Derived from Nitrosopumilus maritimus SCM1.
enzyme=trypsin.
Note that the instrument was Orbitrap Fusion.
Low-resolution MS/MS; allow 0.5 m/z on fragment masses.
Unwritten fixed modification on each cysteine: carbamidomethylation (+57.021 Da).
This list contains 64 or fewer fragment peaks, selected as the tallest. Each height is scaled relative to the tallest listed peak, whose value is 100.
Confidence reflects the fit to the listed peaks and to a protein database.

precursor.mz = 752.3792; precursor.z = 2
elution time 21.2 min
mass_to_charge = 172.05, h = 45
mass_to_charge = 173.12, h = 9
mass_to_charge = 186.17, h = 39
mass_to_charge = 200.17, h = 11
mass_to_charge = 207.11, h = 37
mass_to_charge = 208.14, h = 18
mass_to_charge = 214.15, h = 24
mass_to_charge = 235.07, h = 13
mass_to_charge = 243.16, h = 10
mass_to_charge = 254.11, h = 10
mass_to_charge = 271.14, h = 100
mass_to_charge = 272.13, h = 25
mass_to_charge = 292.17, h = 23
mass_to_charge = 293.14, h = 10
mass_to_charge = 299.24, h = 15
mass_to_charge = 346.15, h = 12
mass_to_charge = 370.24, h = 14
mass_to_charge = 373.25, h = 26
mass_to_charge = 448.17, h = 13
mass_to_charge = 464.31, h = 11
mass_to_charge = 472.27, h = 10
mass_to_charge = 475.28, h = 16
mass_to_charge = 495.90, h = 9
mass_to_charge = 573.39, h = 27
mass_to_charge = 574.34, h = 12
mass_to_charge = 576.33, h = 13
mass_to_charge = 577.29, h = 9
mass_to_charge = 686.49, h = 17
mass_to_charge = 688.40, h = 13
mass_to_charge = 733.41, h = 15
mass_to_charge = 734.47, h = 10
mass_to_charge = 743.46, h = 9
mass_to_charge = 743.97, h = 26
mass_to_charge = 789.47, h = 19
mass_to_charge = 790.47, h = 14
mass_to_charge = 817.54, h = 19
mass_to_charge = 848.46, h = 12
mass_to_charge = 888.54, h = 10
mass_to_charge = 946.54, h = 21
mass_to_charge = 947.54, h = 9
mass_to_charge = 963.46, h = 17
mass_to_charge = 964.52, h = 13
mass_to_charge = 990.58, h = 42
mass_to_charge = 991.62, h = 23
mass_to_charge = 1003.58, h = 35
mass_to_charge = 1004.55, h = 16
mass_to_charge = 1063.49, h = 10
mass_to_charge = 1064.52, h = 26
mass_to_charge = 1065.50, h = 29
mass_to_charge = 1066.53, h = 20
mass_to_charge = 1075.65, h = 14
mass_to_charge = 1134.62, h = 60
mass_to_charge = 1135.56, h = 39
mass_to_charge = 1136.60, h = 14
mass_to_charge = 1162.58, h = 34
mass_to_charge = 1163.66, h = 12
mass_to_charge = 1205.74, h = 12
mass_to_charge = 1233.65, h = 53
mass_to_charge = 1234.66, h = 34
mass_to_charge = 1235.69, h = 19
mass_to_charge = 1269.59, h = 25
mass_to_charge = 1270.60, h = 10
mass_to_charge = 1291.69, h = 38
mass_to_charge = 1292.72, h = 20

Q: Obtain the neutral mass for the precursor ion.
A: By the relation M = (m/z − 1.00728) × 2, M is 1502.744 Da.

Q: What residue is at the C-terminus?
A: Lysine, K.

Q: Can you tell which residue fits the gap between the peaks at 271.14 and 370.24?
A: A residue mass of 99.07, that of valine (V), matches the observed gap of 99.10.

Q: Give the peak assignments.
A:
346.15 → y3
475.28 → y4
574.34 → y5
688.40 → y6
789.47 → y7
888.54 → y8
1003.58 → y9
1134.62 → y10
1233.65 → y11
172.05 → b2
271.14 → b3
370.24 → b4
200.17 → y2-H2O
254.11 → b3-NH3
1269.59 → b12-NH3
243.16 → a3
743.46 → precursor-H2O++
1004.55 → y9 isotope
1135.56 → y10 isotope
1234.66 → y11 isotope
1270.60 → b12-NH3 isotope

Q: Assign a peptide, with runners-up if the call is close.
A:
#1 NGVVMDVTNVEQAK | near certain, 99%

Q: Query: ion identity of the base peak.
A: The peak at m/z 271.14 belongs to b3, i.e. the first 3 residues (NGV), charge 1+.

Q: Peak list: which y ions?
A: y3, y4, y5, y6, y7, y8, y9, y10 and y11.